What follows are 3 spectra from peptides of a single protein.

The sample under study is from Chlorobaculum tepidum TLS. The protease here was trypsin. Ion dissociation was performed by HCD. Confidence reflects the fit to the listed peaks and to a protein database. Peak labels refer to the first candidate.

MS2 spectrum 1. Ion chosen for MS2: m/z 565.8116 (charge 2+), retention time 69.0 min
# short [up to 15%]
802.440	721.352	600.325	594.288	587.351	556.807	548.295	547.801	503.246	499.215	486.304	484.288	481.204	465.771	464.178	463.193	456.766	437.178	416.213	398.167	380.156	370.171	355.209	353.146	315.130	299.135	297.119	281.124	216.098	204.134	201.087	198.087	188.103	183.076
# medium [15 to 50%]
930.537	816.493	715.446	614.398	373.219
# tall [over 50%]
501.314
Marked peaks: 183.076 b2-H2O; 188.103 int NT-CO; 198.087 int NT-H2O; 201.087 b2; 216.098 int NT; 297.119 b3-H2O; 315.130 b3; 355.209 int PTR; 398.167 b4-H2O; 456.766 y8-H2O^2; 465.771 y8^2; 484.288 y4-NH3; 499.215 b5-H2O; 501.314 y4; 556.807 prec-H2O^2; 614.398 y5; 715.446 y6; 816.493 y7; 930.537 y8
Possible peptides:
1. EANTTIPTRK [99%]

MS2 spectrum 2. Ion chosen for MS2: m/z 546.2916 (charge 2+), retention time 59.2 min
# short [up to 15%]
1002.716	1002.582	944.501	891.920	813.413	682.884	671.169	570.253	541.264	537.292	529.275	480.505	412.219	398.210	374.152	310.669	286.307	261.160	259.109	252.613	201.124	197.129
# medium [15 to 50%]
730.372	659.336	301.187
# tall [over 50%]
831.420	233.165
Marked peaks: 233.165 a2; 261.160 b2; 301.187 y3; 412.219 y4-H2O; 541.264 y5-NH3; 659.336 y6; 730.372 y7; 813.413 y8-H2O; 831.420 y8; 944.501 y9
Possible peptides:
1. FITATQEGPK [99%]

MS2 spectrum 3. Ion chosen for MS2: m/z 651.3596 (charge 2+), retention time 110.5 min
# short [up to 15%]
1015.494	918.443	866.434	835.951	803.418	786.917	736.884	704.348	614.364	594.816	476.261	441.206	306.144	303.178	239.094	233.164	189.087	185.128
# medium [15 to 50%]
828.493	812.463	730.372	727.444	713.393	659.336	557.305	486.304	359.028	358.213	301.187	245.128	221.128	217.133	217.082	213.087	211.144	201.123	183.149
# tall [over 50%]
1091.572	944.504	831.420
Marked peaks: 183.149 a2; 211.144 b2; 217.133 int PF-CO; 245.128 int PF; 301.187 y3; 358.213 b3; 594.816 y11^2; 659.336 y6; 730.372 y7; 831.420 y8; 944.504 y9; 1091.572 y10
Possible peptides:
1. LPFITATQEGPK [99%]

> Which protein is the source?
Chaperone protein DnaK (dnaK, Q8KEP3).

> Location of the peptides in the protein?
LPFITATQEGPK (276-287), FITATQEGPK (278-287), EANTTIPTRK (406-415).

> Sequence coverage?
They cover 3% of the protein, 22 of its 633 residues.